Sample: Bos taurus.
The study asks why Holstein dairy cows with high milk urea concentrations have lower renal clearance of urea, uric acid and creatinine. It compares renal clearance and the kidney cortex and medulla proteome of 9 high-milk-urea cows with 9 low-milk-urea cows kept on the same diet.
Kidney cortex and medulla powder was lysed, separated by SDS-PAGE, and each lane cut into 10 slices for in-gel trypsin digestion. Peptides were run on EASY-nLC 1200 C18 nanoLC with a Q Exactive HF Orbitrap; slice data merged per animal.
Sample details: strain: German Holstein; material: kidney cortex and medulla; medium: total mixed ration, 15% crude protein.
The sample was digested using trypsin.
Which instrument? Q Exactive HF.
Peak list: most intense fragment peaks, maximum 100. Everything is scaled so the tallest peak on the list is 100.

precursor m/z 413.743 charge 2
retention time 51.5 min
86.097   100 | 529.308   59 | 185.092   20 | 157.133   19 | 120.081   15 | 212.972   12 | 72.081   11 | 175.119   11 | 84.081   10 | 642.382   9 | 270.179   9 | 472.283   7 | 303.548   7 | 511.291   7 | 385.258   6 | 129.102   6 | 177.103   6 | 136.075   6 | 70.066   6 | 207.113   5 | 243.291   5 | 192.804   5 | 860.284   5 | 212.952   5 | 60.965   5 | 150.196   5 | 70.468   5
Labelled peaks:
175.119  y(1) +R
385.258  y(3) +PL
472.283  y(4) +S
529.308  y(5) +G
642.382  y(6) +L
185.092  b(2) +(+42.01)-AA
511.291  y(5)-H2O
270.179  a(3)
70.066  imm P
86.097  imm L/I
Plausible peptides: {"(+42.01)-AALGSPLR": "confident"}
Intensity explained: 64%